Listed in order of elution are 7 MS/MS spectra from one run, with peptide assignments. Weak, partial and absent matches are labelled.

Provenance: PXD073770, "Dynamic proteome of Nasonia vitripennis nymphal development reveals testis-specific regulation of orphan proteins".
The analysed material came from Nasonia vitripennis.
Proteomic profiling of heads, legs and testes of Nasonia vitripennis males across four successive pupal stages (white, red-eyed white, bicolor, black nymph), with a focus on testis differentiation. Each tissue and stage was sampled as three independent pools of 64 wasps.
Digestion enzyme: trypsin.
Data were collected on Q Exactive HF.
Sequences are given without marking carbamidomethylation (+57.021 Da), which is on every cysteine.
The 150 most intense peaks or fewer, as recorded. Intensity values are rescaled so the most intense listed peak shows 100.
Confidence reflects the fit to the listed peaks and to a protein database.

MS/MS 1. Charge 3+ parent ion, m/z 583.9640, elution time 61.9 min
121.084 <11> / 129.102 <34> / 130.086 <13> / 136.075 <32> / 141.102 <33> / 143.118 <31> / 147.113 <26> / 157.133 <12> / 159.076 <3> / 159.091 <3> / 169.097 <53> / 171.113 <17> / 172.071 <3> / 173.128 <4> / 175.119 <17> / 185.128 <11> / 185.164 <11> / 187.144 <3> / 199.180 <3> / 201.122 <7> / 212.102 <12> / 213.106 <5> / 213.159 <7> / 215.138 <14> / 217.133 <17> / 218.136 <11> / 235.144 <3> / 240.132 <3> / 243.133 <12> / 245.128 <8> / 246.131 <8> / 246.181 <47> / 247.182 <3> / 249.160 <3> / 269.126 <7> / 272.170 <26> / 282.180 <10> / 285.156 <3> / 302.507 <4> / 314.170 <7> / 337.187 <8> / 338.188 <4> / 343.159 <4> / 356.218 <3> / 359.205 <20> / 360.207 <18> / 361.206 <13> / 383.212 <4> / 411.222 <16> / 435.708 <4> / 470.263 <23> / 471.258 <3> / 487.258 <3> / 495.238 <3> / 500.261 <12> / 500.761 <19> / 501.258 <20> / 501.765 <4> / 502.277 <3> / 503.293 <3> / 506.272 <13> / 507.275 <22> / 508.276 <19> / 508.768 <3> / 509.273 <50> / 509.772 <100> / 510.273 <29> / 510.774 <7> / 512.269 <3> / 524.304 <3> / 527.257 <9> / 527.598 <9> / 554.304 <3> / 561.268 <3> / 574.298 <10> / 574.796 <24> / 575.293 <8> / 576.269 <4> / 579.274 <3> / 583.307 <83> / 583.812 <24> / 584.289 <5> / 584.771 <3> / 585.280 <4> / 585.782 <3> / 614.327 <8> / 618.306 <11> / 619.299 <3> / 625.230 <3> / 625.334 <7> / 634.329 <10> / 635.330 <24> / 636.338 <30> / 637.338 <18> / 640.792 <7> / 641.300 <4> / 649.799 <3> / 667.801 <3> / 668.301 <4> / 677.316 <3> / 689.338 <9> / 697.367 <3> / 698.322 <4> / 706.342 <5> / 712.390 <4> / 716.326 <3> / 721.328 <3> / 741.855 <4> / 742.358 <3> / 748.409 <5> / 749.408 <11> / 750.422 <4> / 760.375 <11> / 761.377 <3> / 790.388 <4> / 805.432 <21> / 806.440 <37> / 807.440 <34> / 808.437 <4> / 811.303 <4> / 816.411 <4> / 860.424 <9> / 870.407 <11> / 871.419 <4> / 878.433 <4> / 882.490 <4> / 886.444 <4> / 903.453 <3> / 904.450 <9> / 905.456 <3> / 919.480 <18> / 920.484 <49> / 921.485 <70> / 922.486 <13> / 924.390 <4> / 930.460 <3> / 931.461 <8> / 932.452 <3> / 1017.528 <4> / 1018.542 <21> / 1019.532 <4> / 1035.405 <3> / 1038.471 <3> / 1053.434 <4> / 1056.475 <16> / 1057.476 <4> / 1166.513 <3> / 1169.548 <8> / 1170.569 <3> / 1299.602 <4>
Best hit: VAPAIELGEGPHW(+31.99)DVK
Confidence in the match: 85%
Calculated mass: 1748.8733 Da; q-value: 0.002
Assigned peaks:
ion	m/z
y1-H2O	129.102
y1-NH3	130.086
a2	143.118
y1	147.113
Imm-W	159.091
b2	171.113
y2	246.181
y2 M+1	247.182
y7++	435.708
y4-H2O	561.268
y10-H2O++	576.269
y4	579.274
y11-H2O++	640.792
y11++	649.799
y5-H2O	698.322
y12++	706.342
y5	716.326
y13++	741.855
y13++ M+1	742.358
y14++	790.388
y7	870.407
b10-H2O	919.480
y9-H2O	1038.471
y9	1056.475
y9 M+1	1057.476
y10	1169.548

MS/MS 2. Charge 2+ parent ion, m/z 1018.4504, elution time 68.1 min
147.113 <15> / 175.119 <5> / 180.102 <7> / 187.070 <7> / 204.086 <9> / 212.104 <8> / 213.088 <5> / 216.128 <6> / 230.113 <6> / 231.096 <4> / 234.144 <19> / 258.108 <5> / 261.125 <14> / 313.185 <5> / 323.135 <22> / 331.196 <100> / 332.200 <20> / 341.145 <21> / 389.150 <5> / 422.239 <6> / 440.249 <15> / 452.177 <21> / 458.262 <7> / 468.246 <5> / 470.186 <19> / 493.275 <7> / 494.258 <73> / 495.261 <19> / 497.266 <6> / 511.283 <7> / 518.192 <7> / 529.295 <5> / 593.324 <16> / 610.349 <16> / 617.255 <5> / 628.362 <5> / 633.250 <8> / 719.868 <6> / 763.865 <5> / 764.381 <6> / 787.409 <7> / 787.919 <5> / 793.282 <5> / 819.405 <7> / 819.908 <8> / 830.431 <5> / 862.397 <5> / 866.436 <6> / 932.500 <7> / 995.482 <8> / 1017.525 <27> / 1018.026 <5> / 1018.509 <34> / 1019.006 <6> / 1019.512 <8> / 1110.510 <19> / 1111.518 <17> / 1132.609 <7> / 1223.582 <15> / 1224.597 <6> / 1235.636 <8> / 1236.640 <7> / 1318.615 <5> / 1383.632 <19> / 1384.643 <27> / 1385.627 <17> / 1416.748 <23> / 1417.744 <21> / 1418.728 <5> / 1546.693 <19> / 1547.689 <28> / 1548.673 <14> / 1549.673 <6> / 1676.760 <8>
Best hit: EGATEYCLDECLVYPSK with an M+2 precursor
Confidence in the match: 99%
Calculated mass: 2032.8758 Da; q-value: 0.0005
Assigned peaks:
ion	m/z
y1	147.113
b2	187.070
int(TE-H2O)	213.088
a3	230.113
int(TE)	231.096
y2	234.144
b3	258.108
y3-H2O	313.185
y3	331.196
y3 M+1	332.200
b4-H2O	341.145
int(CLD)	389.150
b5-H2O	470.186
y4	494.258
y4 M+1	495.261
int(CLDE)	518.192
y5	593.324
b6-H2O	633.250
b7-H2O	793.282
y7	866.436
y8	995.482
y9	1110.510
y9 M+1	1111.518
y10	1223.582
y11	1383.632
y11 M+1	1384.643
y12	1546.693
y12 M+1	1547.689

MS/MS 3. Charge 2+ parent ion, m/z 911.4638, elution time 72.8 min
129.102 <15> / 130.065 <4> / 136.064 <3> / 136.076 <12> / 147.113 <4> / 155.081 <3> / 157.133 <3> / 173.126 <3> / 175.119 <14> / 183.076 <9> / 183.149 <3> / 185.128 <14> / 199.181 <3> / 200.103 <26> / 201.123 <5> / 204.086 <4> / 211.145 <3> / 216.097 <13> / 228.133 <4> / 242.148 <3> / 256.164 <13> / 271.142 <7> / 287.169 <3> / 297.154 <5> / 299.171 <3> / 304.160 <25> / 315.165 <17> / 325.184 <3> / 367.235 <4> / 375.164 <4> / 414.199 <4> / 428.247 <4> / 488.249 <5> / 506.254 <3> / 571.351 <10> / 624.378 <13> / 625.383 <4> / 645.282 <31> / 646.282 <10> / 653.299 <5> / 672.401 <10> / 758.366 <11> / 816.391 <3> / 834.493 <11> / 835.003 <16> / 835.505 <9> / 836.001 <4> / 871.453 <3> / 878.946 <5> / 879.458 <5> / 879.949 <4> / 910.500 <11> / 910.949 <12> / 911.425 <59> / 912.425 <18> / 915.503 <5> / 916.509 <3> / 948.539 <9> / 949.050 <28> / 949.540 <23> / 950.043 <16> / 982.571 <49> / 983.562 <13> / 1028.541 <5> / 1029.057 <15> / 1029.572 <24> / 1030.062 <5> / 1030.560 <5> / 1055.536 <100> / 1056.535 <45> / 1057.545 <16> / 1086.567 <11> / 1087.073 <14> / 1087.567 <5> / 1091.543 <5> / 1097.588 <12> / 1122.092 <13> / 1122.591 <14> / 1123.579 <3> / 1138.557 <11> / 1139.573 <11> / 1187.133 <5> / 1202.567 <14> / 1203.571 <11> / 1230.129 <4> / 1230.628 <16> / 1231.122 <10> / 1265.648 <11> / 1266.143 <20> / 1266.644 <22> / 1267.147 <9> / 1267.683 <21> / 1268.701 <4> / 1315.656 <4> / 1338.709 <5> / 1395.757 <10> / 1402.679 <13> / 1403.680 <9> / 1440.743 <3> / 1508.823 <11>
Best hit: IAAYSLM(+15.99)PSLLPEDER with an M+1 precursor
Confidence in the match: 99%
Calculated mass: 1819.9026 Da; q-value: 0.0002
Assigned peaks:
ion	m/z
Imm-Y	136.076
a2	157.133
y1	175.119
b2	185.128
b3	256.164
y2	304.160
b5-H2O	488.249
b5	506.254
y5	645.282
y5 M+1	646.282
y6	758.366
y7	871.453
y9	1055.536
y9 M+1	1056.535
y9 M+2	1057.545
y10	1202.567
y10 M+1	1203.571
y11	1315.656
y12	1402.679
y12 M+1	1403.680

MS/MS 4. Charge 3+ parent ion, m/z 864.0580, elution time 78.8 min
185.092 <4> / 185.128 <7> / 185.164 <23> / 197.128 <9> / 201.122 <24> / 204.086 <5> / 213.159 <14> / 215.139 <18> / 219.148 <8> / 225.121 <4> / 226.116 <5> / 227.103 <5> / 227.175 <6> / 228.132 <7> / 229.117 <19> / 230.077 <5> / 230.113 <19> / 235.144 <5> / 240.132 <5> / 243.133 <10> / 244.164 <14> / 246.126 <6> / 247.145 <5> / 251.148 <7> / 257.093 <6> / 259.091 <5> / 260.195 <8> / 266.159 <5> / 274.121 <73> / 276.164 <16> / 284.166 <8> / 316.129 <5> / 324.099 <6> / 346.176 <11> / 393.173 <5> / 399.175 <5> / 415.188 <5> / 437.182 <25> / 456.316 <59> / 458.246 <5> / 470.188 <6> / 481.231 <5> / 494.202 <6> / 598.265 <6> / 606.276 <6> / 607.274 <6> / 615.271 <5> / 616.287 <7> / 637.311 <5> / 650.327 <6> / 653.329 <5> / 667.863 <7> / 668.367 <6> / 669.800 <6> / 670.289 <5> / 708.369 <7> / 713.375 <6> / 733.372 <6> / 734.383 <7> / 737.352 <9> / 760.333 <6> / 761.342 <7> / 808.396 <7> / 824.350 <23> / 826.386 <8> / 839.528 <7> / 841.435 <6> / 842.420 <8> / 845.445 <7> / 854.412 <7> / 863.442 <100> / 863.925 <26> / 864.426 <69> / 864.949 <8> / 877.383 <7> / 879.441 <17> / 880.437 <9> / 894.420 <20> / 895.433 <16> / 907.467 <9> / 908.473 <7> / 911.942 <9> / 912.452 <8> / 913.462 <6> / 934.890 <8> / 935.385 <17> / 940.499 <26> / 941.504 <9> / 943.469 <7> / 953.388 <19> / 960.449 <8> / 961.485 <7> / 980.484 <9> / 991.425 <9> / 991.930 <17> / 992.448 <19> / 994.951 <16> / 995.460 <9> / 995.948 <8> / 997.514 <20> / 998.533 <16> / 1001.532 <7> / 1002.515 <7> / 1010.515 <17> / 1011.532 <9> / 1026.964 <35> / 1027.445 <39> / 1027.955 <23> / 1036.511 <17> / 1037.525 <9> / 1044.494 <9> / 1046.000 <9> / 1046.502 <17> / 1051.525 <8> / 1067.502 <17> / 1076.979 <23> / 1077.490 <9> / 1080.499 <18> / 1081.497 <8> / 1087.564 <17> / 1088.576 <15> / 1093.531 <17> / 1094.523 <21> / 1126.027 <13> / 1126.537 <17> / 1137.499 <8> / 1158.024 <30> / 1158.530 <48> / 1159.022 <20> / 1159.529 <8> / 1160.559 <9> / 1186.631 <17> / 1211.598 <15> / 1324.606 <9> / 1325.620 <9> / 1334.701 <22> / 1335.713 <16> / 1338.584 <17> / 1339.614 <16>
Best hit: HLSGELAGEWEELAIEGSEEM(+15.99)QK with an M+2 precursor
Confidence in the match: 40%
Assigned peaks:
ion	m/z
b2	251.148
y5-CH4SO	616.287
b12++	669.800
b7	708.369
y7	824.350
b9	894.420
y8-H2O	935.385
y8	953.388
b10	1080.499
b10 M+1	1081.497
y20++	1126.027
y20++ M+1	1126.537
y10	1137.499
b12	1338.584

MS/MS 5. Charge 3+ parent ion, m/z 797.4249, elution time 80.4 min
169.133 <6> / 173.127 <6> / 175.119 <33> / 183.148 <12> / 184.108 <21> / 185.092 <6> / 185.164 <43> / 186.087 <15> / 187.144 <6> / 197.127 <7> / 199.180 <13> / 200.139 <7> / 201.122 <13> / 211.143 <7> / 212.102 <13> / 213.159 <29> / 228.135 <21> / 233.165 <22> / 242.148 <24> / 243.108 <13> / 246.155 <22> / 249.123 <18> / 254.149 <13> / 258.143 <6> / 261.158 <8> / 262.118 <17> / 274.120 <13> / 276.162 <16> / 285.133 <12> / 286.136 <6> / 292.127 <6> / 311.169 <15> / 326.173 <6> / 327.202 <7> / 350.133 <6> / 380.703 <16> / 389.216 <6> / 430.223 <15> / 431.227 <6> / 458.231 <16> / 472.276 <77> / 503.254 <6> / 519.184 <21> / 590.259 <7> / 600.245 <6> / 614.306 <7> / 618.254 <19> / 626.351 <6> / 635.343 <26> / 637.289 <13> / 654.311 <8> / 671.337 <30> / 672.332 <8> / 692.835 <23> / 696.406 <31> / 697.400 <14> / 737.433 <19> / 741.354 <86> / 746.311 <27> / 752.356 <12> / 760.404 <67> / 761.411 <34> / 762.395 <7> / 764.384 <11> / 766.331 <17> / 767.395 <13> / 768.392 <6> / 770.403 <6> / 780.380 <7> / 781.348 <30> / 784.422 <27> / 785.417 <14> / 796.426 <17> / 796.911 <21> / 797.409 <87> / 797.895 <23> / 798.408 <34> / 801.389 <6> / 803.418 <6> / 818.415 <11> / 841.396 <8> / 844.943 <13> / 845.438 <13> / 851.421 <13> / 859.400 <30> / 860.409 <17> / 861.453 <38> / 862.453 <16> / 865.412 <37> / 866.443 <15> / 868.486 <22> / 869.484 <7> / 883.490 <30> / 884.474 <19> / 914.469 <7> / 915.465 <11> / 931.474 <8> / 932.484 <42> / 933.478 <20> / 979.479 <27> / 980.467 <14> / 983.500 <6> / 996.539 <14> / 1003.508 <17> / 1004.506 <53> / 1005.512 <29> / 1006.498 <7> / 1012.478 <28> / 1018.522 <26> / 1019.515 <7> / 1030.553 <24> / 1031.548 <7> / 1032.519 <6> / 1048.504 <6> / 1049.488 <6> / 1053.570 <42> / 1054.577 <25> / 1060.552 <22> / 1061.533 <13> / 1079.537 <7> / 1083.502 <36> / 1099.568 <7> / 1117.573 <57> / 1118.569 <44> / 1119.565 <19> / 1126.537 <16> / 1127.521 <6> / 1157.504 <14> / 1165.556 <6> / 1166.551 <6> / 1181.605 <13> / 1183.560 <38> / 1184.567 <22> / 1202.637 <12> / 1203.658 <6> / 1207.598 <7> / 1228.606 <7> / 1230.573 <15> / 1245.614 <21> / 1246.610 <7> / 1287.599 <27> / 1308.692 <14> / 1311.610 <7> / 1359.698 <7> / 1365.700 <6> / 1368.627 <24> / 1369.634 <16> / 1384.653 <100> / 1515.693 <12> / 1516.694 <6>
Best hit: VINSEQLVFIQGGAATPM(+15.99)ELVR with an M+2 precursor
Confidence in the match: 95%
Calculated mass: 2387.2519 Da; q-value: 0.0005
Assigned peaks:
ion	m/z
y1	175.119
a2	185.164
int(GGA)	186.087
b2	213.159
int(QGG)	243.108
b3	327.202
y6++	380.703
int(FIQ)	389.216
y8-NH3++	458.231
y12-H2O++	614.306
b6-NH3	654.311
b6	671.337
y6-CH4SO	696.406
y6	760.404
y6 M+1	761.411
b7-NH3	767.395
b7	784.422
y7	861.453
y7 M+1	862.453
y8-CH4SO	868.486
y8-CH4SO M+1	869.484
b8	883.490
y8-H2O	914.469
y8-NH3	915.465
y8	932.484
y9	1003.508
y9 M+1	1004.506
y9 M+2	1005.512
b9	1030.553
b9 M+1	1031.548
y11-CH4SO	1053.570
y11-CH4SO M+1	1054.577
y10	1060.552
y20-H2O++	1079.537
y11-H2O	1099.568
y11	1117.573
y11 M+1	1118.569
y11 M+2	1119.565
y12-NH3	1228.606
y12	1245.614
y12 M+1	1246.610

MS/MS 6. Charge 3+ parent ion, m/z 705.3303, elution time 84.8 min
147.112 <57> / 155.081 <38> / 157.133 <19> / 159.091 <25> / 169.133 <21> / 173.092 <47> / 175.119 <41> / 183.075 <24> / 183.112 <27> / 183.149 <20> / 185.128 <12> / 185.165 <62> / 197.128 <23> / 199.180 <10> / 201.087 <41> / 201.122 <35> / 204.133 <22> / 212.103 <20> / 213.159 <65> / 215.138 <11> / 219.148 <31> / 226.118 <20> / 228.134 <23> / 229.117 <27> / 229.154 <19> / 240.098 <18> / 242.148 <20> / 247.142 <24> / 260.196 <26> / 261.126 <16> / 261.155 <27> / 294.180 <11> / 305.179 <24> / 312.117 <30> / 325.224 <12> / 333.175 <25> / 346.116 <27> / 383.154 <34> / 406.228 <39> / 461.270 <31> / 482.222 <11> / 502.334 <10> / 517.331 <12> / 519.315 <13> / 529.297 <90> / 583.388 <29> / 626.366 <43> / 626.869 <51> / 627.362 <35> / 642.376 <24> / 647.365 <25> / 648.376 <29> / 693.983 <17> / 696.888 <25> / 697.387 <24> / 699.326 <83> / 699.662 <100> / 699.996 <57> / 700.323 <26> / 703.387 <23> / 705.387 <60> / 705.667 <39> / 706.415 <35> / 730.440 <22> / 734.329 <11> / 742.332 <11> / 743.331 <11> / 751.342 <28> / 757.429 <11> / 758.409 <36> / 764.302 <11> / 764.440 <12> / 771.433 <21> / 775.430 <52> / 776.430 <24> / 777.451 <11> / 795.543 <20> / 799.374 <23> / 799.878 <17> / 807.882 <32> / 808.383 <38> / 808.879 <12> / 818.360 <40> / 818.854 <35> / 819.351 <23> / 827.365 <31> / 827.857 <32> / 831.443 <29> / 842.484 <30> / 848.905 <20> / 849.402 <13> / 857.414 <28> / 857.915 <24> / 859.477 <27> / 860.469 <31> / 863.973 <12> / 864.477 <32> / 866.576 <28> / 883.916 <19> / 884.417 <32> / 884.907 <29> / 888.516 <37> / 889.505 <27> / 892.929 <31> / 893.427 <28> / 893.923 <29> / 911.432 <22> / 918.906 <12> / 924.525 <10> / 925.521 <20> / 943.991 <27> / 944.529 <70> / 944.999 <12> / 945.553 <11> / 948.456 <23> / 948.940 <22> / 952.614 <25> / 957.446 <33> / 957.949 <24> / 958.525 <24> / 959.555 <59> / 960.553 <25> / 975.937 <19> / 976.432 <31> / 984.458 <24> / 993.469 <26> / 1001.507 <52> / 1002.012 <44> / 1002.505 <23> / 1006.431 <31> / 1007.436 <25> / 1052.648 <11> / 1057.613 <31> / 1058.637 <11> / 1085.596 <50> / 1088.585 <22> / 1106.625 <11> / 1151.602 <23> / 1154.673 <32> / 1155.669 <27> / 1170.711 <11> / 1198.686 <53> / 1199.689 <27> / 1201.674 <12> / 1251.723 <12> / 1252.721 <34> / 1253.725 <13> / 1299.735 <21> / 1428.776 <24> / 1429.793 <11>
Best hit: EAEAVIWQNQLFADLSNK and a calcium ion in place of two protons (+37.947 Da), position not fixed by the fragments
Confidence in the match: 40%
Assigned peaks:
ion	m/z
y1	147.112
Imm-W	159.091
a2	173.092
b2-H2O	183.075
b2	201.087
y2	261.155
b3-H2O	312.117
b4-H2O	383.154
y4	461.270
b5-H2O	482.222
parent-H2O+++	699.326
parent-H2O+++ M+1	699.662
parent-H2O+++ M+2	699.996
y12-H2O++	742.332
y12++	751.342
y13-NH3++	799.374
y13-NH3++ M+1	799.878
y13++	807.882
y13++ M+1	808.383
y13++ M+2	808.879
y14-NH3++	848.905
y14-NH3++ M+1	849.402
y14++	857.414
y14++ M+1	857.915
y15-H2O++	883.916
y15-NH3++	884.417
y15++	892.929
y15++ M+1	893.427
y15++ M+2	893.923
y16-H2O++	948.456
y16-NH3++	948.940
y16++	957.446
y16++ M+1	957.949
y17-NH3++	984.458

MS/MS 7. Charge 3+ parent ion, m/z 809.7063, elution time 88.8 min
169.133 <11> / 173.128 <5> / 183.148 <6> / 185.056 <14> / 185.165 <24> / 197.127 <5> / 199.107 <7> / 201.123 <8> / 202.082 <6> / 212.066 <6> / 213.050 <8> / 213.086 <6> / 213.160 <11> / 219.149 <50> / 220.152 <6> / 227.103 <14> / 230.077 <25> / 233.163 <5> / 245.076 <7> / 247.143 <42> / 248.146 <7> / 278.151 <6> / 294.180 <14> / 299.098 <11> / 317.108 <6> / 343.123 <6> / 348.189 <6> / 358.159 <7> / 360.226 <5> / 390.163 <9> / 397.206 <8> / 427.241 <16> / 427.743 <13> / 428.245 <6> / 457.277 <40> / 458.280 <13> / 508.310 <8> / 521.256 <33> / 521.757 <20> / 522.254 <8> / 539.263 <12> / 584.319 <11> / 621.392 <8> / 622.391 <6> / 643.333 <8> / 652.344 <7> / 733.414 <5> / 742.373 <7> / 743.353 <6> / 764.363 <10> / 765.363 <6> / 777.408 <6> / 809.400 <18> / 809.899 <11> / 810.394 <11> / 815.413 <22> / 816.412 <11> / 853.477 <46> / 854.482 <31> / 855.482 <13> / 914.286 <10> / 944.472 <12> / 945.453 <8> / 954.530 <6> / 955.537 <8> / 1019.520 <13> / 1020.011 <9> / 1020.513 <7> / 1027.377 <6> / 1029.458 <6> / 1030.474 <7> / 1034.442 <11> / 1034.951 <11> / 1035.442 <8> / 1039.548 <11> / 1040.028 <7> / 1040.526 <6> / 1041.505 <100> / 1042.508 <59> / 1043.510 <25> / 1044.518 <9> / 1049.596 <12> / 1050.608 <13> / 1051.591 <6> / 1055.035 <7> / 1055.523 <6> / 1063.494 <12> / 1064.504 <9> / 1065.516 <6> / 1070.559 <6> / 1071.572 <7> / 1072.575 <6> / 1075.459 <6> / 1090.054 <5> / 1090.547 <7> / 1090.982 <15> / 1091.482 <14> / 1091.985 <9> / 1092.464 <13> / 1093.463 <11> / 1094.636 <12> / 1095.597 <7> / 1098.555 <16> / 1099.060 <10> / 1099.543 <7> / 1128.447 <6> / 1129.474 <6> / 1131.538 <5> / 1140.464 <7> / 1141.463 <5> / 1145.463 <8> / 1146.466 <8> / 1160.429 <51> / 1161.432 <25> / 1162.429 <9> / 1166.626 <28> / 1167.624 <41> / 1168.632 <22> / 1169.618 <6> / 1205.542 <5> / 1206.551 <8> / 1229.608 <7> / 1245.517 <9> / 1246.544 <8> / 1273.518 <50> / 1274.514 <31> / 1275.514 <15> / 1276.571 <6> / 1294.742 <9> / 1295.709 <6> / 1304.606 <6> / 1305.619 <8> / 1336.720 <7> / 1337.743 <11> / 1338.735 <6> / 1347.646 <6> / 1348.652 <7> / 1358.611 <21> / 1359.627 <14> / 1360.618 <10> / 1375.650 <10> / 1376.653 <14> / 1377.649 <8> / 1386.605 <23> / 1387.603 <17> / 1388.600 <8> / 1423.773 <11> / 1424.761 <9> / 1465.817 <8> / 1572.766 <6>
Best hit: VFIMDNCEELIPEYLNFMK plus a sodium ion in place of a proton (+21.982 Da), site not determined
Confidence in the match: 90%
Assigned peaks:
ion	m/z
a2	219.149
a2 M+1	220.152
b2	247.143
b2 M+1	248.146
y2	278.151
b3	360.226
int(PEY)	390.163
y8++	521.256
y8++ M+1	521.757
y4	539.263
y5	652.344
int(PEYLNF)	764.363
int(PEYLNF) M+1	765.363
y6	815.413
y6 M+1	816.412
y16++	1034.442
y16++ M+1	1034.951
y8	1041.505
y8 M+1	1042.508
y8 M+2	1043.510
y8 M+3	1044.518
y17++	1090.982
y17++ M+1	1091.482
y17++ M+2	1091.985
b9	1160.429
b9 M+1	1161.432
b9 M+2	1162.429
a10	1245.517
b10	1273.518
b10 M+1	1274.514
b10 M+2	1275.514
a11	1358.611
b11	1386.605
b11 M+1	1387.603
b11 M+2	1388.600